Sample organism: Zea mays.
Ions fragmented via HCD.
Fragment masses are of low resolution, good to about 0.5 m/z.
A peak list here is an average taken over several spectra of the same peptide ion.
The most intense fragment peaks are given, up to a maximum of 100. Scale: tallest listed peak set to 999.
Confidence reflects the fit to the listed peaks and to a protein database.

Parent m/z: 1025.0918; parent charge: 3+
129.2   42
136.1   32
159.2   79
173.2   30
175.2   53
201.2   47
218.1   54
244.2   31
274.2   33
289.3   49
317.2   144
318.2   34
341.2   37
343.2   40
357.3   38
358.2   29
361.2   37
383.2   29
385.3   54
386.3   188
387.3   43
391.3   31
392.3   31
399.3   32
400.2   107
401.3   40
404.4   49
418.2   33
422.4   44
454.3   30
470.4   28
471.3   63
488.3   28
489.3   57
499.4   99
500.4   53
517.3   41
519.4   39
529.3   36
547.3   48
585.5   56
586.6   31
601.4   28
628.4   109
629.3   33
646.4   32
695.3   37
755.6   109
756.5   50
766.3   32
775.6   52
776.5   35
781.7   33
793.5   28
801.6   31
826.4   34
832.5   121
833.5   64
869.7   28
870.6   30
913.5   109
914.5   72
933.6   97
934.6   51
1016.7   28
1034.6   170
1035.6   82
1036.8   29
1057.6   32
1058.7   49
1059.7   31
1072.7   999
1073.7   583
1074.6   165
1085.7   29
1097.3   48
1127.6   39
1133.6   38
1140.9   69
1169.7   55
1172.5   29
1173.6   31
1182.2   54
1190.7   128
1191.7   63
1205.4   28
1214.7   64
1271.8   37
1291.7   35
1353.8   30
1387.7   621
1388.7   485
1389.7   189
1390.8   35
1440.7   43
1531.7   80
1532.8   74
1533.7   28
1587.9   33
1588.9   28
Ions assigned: 175.2: y1 +R | 399.3: y3 +SH | 628.4: y6 +GAT | 775.6: y7 +F | 832.5: y8 +G | 933.6: y9 +T | 1034.6: y10 +T | 1133.6: y11 +V | 1190.7: y12 +G | 1353.8: y13 +Y | 1440.7: y14 +S | 361.2: b4 | 547.3: b5 +W | 646.4: b6 +V | 793.5: b7 +M[Oxidation] | 1173.6: y12-17 | 343.2: b4-18 | 529.3: b5-18 | 136.1: imm. Y | 629.3: y6 13C | 833.5: y8 13C | 934.6: y9 13C | 1035.6: y10 13C | 1191.7: y12 13C
Likeliest peptide: ASSDWVM[Oxidation]SSMM[Oxidation]N[Deamidated]GTDSYGVTTGFGATSHR, probability 55% or ASSDWVM[Oxidation]SSM[Oxidation]MN[Deamidated]GTDSYGVTTGFGATSHR, probability 45%